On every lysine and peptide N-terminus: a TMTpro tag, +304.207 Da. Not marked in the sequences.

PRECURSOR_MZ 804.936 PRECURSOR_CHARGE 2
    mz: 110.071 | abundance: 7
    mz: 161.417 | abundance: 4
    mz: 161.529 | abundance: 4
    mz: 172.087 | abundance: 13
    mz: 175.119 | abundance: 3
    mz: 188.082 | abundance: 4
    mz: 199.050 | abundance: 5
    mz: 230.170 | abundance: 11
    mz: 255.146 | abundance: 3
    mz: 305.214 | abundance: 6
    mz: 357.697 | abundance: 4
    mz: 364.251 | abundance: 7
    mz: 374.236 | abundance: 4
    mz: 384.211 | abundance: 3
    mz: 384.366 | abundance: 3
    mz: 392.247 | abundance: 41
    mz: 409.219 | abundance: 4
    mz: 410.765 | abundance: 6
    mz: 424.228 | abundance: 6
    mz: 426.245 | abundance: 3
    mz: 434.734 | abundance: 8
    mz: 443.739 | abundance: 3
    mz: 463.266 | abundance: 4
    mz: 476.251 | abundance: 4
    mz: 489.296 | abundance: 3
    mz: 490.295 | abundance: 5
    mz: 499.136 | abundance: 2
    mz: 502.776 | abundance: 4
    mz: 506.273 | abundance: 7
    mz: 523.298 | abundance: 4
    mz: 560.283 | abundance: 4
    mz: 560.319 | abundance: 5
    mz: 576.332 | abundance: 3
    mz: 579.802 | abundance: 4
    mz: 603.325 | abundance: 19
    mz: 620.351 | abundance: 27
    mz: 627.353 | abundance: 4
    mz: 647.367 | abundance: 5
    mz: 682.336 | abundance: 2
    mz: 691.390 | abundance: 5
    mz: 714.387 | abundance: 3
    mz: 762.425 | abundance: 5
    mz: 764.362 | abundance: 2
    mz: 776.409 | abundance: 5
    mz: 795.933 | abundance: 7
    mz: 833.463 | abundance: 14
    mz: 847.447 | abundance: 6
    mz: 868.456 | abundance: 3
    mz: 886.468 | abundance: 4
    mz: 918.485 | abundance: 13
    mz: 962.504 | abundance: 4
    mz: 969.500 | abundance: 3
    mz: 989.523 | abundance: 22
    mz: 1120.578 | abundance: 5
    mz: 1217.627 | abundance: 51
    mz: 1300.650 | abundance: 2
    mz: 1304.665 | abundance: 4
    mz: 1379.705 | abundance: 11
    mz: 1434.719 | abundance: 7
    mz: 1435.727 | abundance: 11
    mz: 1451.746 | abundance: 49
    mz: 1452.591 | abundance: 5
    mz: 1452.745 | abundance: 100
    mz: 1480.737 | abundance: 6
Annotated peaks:
| m/z | ion |
|---|---|
| 175.119 | y(1) +R |
| 426.245 | y(4) +PGP |
| 523.298 | y(5) +P |
| 620.351 | y(6) +P |
| 691.390 | y(7) +A |
| 762.425 | y(8) +A |
| 833.463 | y(9) +A |
| 962.504 | y(10) +E |
| 1120.578 | y(12) +SA |
| 1217.627 | y(13) +P |
| 392.247 | b(1) +S |
| 489.296 | b(2) +P |
| 576.332 | b(3) +S |
| 647.367 | b(4) +A |
| 776.409 | b(5) +E |
| 847.447 | b(6) +A |
| 918.485 | b(7) +A |
| 989.523 | b(8) +A |
| 255.146 | y(2)-NH3 |
| 409.219 | y(4)-NH3 |
| 506.273 | y(5)-NH3 |
| 603.325 | y(6)-NH3 |
| 364.251 | a(1) |
| 795.933 | precursor-H2O++ |
| 305.214 | whole tag |
Proposed peptide: SPSAEAAAPPPGPR [0.99]
Calculated mass: 1607.8592 Da; Intensity explained: 45%; Cleavages seen: 11 of 13; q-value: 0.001; Source protein: G protein-regulated inducer of neurite outgrowth 1 (Gprin1, Q3UNH4); Location: 691-704; Neutral mass: 1607.857 Da

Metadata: The sample was obtained from Mus musculus. Experimental condition: extract: streptavidin-enriched biotinylated proteins; fraction: fraction 3. The proteins underwent trypsin digestion. Fragmentation by HCD.